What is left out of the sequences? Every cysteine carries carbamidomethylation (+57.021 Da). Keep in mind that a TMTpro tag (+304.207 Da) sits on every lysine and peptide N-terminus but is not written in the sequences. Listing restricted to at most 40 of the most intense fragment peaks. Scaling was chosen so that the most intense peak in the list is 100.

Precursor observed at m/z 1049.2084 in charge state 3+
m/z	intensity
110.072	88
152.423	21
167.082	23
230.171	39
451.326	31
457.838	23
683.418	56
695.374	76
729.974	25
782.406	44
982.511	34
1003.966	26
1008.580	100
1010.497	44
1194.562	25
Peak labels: y1 +K 451.326 | y3 +TM 683.418 | y6 +PLD 1008.580 | b3 +QFD 695.374 | b4 +S 782.406 | b6 +PM 1010.497 | b8 +PS 1194.562 | b16-18^2 1003.966 | a6 982.511 | H immonium 110.072
Sequences that fit:
1) QFDSPMPSPFHGGSFTLPLDTMK (confidence 90%)
Formula: C131[13C]14H219N29[15N]4O40S2 | Calculated monoisotopic mass: 3144.5910 Da | Precursor mass error: +3.9 ppm | Share of listed intensity explained: 80% | Bond coverage: 7 of 22 | Precursor neutral mass: 3144.603 Da | Residues the ladder does not order: Q1-D3, P5-M6, P7-S8, P9-L17, P18-D20, T21-M22

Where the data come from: The sample was prepared from Mus musculus. Sample conditions: material: medial prefrontal cortex. Digestion: trypsin. Which instrument? Orbitrap Fusion Lumos.